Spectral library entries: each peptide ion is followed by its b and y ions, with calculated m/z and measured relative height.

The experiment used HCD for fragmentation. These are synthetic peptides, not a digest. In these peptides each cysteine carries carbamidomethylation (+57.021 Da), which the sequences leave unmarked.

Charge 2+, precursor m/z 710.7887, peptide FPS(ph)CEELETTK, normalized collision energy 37
pic 147.113 intensité 100 "y(1)",
pic 245.128 intensité 52 "b(2)",
pic 248.160 intensité 72 "y(2)",
pic 349.208 intensité 95 "y(3)",
pic 478.251 intensité 58 "y(4)",
pic 591.335 intensité 62 "y(5)",
pic 637.255 intensité 20 "y(10)++",
pic 720.377 intensité 69 "y(6)",
pic 830.243 intensité 20 "b(6)",
pic 849.420 intensité 54 "y(7)",
pic 1009.451 intensité 28 "y(8)"

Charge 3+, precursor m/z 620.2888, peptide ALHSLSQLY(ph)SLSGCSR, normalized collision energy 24
pic 175.119 intensité 2 "y(1)",
pic 185.128 intensité 2 "b(2)",
pic 262.151 intensité 3 "y(2)",
pic 283.621 intensité 3 "y(5)++",
pic 322.187 intensité 2 "b(3)",
pic 340.163 intensité 2 "y(6)++",
pic 369.201 intensité 3 "b(7)++",
pic 383.679 intensité 2 "y(7)++",
pic 422.182 intensité 4 "y(3)",
pic 425.743 intensité 6 "b(8)++",
pic 479.203 intensité 43 "y(4)",
pic 505.194 intensité 2 "y(8)++",
pic 522.303 intensité 4 "b(5)",
pic 547.258 intensité 21 "b(9)++",
pic 561.736 intensité 11 "y(9)++",
pic 566.235 intensité 100 "y(5)",
pic 590.774 intensité 16 "b(10)++",
pic 679.319 intensité 16 "y(6)",
pic 690.832 intensité 7 "b(12)++",
pic 737.394 intensité 19 "b(7)",
pic 766.351 intensité 36 "y(7)",
pic 850.478 intensité 21 "b(8)",
pic 1009.381 intensité 18 "y(8)",
pic 1093.508 intensité 6 "b(9)",
pic 1122.465 intensité 2 "y(9)",
pic 1180.540 intensité 9 "b(10)"

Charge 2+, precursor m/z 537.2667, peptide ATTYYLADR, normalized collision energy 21
pic 173.092 intensité 48 "b(2)",
pic 175.119 intensité 6 "y(1)",
pic 274.140 intensité 8 "b(3)",
pic 290.146 intensité 11 "y(2)",
pic 319.169 intensité 2 "y(5)++",
pic 361.183 intensité 35 "y(3)",
pic 400.701 intensité 6 "y(6)++",
pic 437.203 intensité 11 "b(4)",
pic 451.224 intensité 61 "y(7)++",
pic 474.267 intensité 52 "y(4)",
pic 501.748 intensité 15 "y(8)++",
pic 600.266 intensité 6 "b(5)",
pic 637.330 intensité 100 "y(5)",
pic 713.350 intensité 4 "b(6)",
pic 784.388 intensité 1 "b(7)",
pic 800.394 intensité 49 "y(6)",
pic 901.441 intensité 62 "y(7)",
pic 1002.489 intensité 1 "y(8)"

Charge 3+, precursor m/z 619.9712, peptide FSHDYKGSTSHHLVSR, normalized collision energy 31
pic 175.119 intensité 16 "y(1)",
pic 235.108 intensité 9 "b(2)",
pic 262.151 intensité 14 "y(2)",
pic 306.185 intensité 75 "y(5)++",
pic 361.219 intensité 41 "y(3)",
pic 372.167 intensité 23 "b(3)",
pic 374.714 intensité 32 "y(6)++",
pic 418.230 intensité 11 "y(7)++",
pic 468.754 intensité 7 "y(8)++",
pic 474.303 intensité 86 "y(4)",
pic 487.194 intensité 30 "b(4)",
pic 512.270 intensité 5 "y(9)++",
pic 540.781 intensité 48 "y(10)++",
pic 604.828 intensité 50 "y(11)++",
pic 611.362 intensité 100 "y(5)",
pic 624.276 intensité 18 "b(11)++",
pic 650.257 intensité 11 "b(5)",
pic 686.360 intensité 55 "y(12)++",
pic 692.805 intensité 14 "b(12)++",
pic 743.873 intensité 66 "y(13)++",
pic 748.421 intensité 14 "y(6)",
pic 749.347 intensité 2 "b(13)++",
pic 778.352 intensité 5 "b(6)",
pic 812.403 intensité 18 "y(14)++",
pic 835.453 intensité 7 "y(7)",
pic 855.919 intensité 7 "y(15)++",
pic 936.501 intensité 2 "y(8)",
pic 1023.533 intensité 2 "y(9)",
pic 1080.554 intensité 14 "y(10)",
pic 1110.485 intensité 2 "b(10)",
pic 1247.544 intensité 7 "b(11)"

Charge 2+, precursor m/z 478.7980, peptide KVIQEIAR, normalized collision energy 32
pic 175.119 intensité 8 "y(1)",
pic 228.171 intensité 7 "b(2)",
pic 246.156 intensité 2 "y(2)",
pic 341.255 intensité 4 "b(3)",
pic 359.240 intensité 7 "y(3)",
pic 488.283 intensité 13 "y(4)",
pic 616.341 intensité 35 "y(5)",
pic 729.425 intensité 100 "y(6)",
pic 782.477 intensité 2 "b(7)",
pic 828.494 intensité 51 "y(7)"

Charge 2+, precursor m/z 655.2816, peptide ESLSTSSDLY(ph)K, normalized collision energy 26
pic 147.113 intensité 5 "y(1)",
pic 217.082 intensité 21 "b(2)",
pic 330.166 intensité 10 "b(3)",
pic 390.142 intensité 18 "y(2)",
pic 417.198 intensité 7 "b(4)",
pic 447.186 intensité 4 "y(7)++",
pic 490.702 intensité 10 "y(8)++",
pic 503.227 intensité 10 "y(3)",
pic 518.246 intensité 1 "b(5)",
pic 547.244 intensité 20 "y(9)++",
pic 590.760 intensité 3 "y(10)++",
pic 618.253 intensité 13 "y(4)",
pic 705.286 intensité 41 "y(5)",
pic 792.318 intensité 91 "y(6)",
pic 893.365 intensité 77 "y(7)",
pic 980.397 intensité 100 "y(8)",
pic 1093.481 intensité 20 "y(9)",
pic 1180.513 intensité 3 "y(10)"

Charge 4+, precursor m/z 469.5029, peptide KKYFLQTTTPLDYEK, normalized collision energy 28
pic 129.102 intensité 44 "b(2)++",
pic 147.113 intensité 26 "y(1)",
pic 220.113 intensité 2 "y(3)++",
pic 257.197 intensité 2 "b(2)",
pic 276.155 intensité 14 "y(2)",
pic 277.626 intensité 2 "y(4)++",
pic 340.710 intensité 2 "b(5)++",
pic 382.695 intensité 74 "y(6)++",
pic 404.739 intensité 3 "b(6)++",
pic 420.261 intensité 3 "b(3)",
pic 439.219 intensité 29 "y(3)",
pic 441.255 intensité 2 "b(11)+++",
pic 455.263 intensité 10 "b(7)++",
pic 505.787 intensité 12 "b(8)++",
pic 554.246 intensité 100 "y(4)",
pic 556.311 intensité 47 "b(9)++",
pic 567.329 intensité 3 "b(4)",
pic 604.837 intensité 4 "b(10)++",
pic 667.330 intensité 31 "y(5)",
pic 680.413 intensité 4 "b(5)",
pic 764.383 intensité 40 "y(6)",
pic 808.472 intensité 4 "b(6)",
pic 909.519 intensité 3 "b(7)"

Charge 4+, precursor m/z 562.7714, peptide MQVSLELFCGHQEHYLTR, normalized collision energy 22
pic 260.106 intensité 30 "b(2)",
pic 359.175 intensité 8 "b(3)",
pic 434.200 intensité 1 "y(10)+++",
pic 483.223 intensité 4 "y(11)+++",
pic 520.917 intensité 6 "y(12)+++",
pic 552.314 intensité 1 "y(4)",
pic 563.932 intensité 5 "y(13)+++",
pic 570.781 intensité 10 "y(9)++",
pic 601.626 intensité 11 "y(14)+++",
pic 630.637 intensité 40 "y(15)+++",
pic 650.796 intensité 18 "y(10)++",
pic 651.802 intensité 3 "b(11)++",
pic 663.660 intensité 100 "y(16)+++",
pic 688.333 intensité 4 "b(6)",
pic 706.346 intensité 16 "y(17)+++",
pic 724.330 intensité 24 "y(11)++",
pic 780.872 intensité 13 "y(12)++",
pic 801.417 intensité 1 "b(7)",
pic 845.394 intensité 14 "y(13)++",
pic 901.936 intensité 7 "y(14)++",
pic 945.452 intensité 8 "y(15)++",
pic 946.474 intensité 3 "y(7)"

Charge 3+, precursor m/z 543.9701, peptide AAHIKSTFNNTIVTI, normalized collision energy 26
pic 132.102 intensité 47 "y(1)",
pic 233.150 intensité 100 "y(2)",
pic 280.140 intensité 8 "b(3)",
pic 332.218 intensité 4 "y(3)",
pic 393.224 intensité 7 "b(4)",
pic 521.319 intensité 1 "b(5)",
pic 542.780 intensité 6 "b(10)++",
pic 593.304 intensité 72 "b(11)++",
pic 608.352 intensité 1 "b(6)",
pic 649.846 intensité 58 "b(12)++",
pic 699.380 intensité 31 "b(13)++",
pic 709.399 intensité 1 "b(7)",
pic 749.904 intensité 16 "b(14)++",
pic 856.468 intensité 2 "b(8)",
pic 970.510 intensité 2 "b(9)",
pic 1185.601 intensité 2 "b(11)",
pic 1298.685 intensité 2 "b(12)"